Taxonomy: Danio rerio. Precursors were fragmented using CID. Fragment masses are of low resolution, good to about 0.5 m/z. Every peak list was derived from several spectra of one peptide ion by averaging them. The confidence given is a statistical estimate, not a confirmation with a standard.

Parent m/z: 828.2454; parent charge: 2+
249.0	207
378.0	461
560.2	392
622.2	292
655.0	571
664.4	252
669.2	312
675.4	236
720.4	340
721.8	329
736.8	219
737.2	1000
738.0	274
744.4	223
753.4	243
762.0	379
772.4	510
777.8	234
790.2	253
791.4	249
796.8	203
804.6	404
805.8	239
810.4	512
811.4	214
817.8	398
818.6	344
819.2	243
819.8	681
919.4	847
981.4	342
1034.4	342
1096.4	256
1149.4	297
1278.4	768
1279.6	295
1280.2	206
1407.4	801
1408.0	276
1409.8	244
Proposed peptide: EADDEDDEDDEEDD [99%]
Calculated mass: 1654.4762 Da; Matched intensity: 47%; Cleavages seen: 8 of 13; Order not shown by the fragments: E1-E5
Peak labels:
249.0 y2
378.0 y3
560.2 b5
622.2 y5
675.4 b6
737.2 y6
790.2 b7
819.2 p-H2O^2+
919.4 b8
981.4 y8
1034.4 b9
1096.4 y9
1149.4 b10
1278.4 b11
1279.6 b11 iso1
1407.4 b12